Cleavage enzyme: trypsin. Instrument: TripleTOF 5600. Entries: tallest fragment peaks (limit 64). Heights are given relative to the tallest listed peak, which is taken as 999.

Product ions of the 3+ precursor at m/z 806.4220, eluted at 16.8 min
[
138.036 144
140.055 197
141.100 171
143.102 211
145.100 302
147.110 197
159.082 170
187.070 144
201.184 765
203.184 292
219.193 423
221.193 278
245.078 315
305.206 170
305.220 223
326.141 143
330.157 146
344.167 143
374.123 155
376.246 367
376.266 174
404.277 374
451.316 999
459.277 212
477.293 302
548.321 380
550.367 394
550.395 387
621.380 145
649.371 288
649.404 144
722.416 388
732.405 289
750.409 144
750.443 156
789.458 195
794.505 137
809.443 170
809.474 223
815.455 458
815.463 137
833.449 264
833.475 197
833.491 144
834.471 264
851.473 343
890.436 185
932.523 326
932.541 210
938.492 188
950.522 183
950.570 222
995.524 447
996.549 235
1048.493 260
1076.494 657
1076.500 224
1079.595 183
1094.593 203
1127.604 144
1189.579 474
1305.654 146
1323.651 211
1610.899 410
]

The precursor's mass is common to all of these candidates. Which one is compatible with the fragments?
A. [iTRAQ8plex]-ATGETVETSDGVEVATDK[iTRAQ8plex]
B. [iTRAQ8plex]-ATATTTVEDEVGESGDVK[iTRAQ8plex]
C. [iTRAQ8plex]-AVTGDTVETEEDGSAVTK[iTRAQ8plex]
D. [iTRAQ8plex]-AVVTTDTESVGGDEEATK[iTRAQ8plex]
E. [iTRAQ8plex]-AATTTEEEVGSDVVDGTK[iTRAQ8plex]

B fits best.

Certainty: firm, 99%
Explained peaks: [(451.316, "y1+"), (550.395, "y2+"), (809.474, "y5+"), (938.492, "y6+"), (995.524, "y7+"), (1094.593, "y8+"), (376.246, "b1+"), (477.293, "b2+"), (548.321, "b3+"), (649.371, "b4+"), (750.443, "b5+"), (851.473, "b6+"), (950.522, "b7+"), (1079.595, "b8+"), (1323.651, "b10+"), (459.277, "b2-H2O+"), (732.405, "b5-H2O+"), (833.475, "b6-H2O+"), (932.541, "b7-H2O+"), (1305.654, "b10-H2O+"), (621.380, "a4+")]